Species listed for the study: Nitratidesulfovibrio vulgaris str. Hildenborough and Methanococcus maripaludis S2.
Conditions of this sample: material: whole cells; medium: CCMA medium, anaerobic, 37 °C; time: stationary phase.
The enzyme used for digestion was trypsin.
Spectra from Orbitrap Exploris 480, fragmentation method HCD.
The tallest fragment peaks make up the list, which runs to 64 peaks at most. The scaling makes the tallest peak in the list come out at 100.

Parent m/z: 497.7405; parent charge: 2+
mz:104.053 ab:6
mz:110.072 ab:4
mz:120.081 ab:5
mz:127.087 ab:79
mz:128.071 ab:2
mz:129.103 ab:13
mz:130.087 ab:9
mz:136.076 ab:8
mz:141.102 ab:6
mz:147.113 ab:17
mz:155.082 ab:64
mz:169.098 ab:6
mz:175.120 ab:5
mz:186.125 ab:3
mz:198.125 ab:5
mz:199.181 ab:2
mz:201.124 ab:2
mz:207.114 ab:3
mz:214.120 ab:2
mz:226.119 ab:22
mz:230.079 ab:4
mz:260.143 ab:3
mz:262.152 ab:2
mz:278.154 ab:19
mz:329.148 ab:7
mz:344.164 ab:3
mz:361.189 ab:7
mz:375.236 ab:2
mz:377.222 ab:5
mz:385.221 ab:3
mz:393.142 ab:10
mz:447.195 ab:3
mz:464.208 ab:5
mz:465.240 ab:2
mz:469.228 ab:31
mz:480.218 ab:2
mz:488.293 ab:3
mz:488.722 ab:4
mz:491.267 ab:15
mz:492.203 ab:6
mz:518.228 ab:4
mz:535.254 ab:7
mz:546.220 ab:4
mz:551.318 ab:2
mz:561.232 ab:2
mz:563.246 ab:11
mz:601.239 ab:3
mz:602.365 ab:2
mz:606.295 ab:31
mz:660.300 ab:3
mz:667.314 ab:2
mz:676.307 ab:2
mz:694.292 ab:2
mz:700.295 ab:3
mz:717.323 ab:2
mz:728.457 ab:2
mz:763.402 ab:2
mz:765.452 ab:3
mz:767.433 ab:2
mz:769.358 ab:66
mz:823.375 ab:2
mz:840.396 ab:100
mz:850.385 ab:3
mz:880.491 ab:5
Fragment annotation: 147.113 -> y1, 278.154 -> y2, 377.222 -> y3, 491.267 -> y4, 606.295 -> y5, 769.358 -> y6, 840.396 -> y7, 469.228 -> y8²⁺, 155.082 -> b2, 226.119 -> b3, 717.323 -> b7, 129.103 -> y1-H2O, 130.087 -> y1-NH3, 260.143 -> y2-H2O, 823.375 -> y7-NH3, 700.295 -> b7-NH3, 127.087 -> a2, 198.125 -> a3, 141.102 -> int PA-CO, 169.098 -> int PA, 186.125 -> int NV-CO, 214.120 -> int NV, 230.079 -> int DN, 329.148 -> int DNV, 393.142 -> int YDN, 561.232 -> int PAYDN, 660.300 -> int PAYDNV, 104.053 -> imm M, 136.076 -> imm Y
Candidate: GPAYDNVMK
ID confidence: firm, 99%
PTMs: none; Chemical formula: C43H67N11O14S; Calculated monoisotopic mass: 993.4590 Da; Mass error: +7.5 ppm; Cleavages seen: 8 of 8; Observed mass: 993.466 Da; Cleavage: one end was not made by the enzyme; Residues whose order the peaks leave open: none